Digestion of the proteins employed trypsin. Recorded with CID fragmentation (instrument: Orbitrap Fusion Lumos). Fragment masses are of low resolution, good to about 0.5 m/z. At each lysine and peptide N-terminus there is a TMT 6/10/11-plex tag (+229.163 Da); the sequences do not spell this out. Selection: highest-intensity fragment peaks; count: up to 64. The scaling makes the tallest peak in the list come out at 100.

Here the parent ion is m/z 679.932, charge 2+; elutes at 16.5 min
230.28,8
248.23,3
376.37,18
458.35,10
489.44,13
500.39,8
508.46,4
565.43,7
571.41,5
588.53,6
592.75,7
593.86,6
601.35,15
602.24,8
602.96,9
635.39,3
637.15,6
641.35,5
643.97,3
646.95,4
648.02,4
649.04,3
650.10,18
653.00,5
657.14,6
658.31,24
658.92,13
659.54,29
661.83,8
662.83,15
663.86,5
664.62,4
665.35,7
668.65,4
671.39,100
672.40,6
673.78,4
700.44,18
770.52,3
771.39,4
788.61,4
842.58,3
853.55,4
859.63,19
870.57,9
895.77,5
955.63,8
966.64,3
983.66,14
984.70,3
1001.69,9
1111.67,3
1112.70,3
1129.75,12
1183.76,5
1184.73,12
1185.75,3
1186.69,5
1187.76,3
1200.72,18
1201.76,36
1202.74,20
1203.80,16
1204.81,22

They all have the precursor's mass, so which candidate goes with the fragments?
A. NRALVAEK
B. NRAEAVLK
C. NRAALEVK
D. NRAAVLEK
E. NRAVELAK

B, that is, NRAEAVLK. In terms of matched b and y ions, the counts are 7 for A, 13 for B, 7 for C, 7 for D and 7 for E.

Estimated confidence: 99%
Labelled peaks: precursor-H2O++ at 671.39, y4+ at 659.54, y6+ at 859.63, b4+ at 700.44, y1+ at 376.37, b7+ at 983.66, y2+ at 489.44, b6+ at 870.57, b2+ at 500.39, a7+ at 955.63, y3+ at 588.53, b3+ at 571.41, y5+ at 788.61, b6-NH3+ at 853.55, y7++ at 508.46, y5-H2O+ at 770.52, b7-NH3+ at 966.64, b7+ iso1 at 984.70